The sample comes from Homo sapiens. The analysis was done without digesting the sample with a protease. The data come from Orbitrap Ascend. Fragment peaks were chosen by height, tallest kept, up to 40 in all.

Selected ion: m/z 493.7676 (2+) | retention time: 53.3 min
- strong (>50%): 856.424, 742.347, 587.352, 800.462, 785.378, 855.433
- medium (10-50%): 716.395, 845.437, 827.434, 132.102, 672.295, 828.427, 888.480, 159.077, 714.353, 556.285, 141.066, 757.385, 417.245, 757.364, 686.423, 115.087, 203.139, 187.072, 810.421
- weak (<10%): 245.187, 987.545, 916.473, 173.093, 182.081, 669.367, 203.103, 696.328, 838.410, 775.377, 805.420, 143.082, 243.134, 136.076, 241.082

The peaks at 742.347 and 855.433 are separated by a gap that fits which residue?
Difference 113.086, in line with leucine or isoleucine (L/I) (residue mass 113.084).

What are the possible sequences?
{"GENVRGELL": 0.99}

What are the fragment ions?
132.102: y1, 159.077: a2, 187.072: b2, 245.187: y2, 556.285: b5, 587.352: y5, 686.423: y6, 714.353: a7, 742.347: b7, 800.462: y7, 827.434: a8, 838.410: b8-17, 855.433: b8
Probable second peptide in the scan: AAEEGLREL, 2+, precursor 494.26. Ions: 143.082: b2, 417.245: y3, 716.395: y6, 845.437: y7, 916.473: y8